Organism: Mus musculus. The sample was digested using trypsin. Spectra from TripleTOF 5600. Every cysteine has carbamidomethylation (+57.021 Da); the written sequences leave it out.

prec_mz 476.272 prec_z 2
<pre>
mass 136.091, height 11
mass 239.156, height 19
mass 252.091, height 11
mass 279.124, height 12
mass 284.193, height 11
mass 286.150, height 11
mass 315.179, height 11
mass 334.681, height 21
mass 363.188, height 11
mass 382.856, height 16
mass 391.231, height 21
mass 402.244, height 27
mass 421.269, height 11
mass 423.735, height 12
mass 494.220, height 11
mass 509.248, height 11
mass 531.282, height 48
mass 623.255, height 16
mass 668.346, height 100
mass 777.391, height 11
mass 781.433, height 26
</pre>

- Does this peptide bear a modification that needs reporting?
  No, nothing to report.

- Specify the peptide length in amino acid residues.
  Length: 8 residues.

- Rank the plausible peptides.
    AVIHEVQR (probable, 95%)
  AVLHEVQR (unlikely, 5%)
These differ only by I and L, which have the same mass.

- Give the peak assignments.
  {"b3": 284.193, "y2-NH3": 286.150, "y5++": 334.681, "y3": 402.244, "y4": 531.282, "y5": 668.346, "y6": 781.433}

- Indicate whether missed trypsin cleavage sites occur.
  None.

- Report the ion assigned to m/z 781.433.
  What appears at m/z 781.433 is y6, namely the last 6 residues (IHEVQR), charge 1+.

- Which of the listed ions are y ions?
  y3, y4, y5 and y6.

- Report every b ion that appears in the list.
  b3.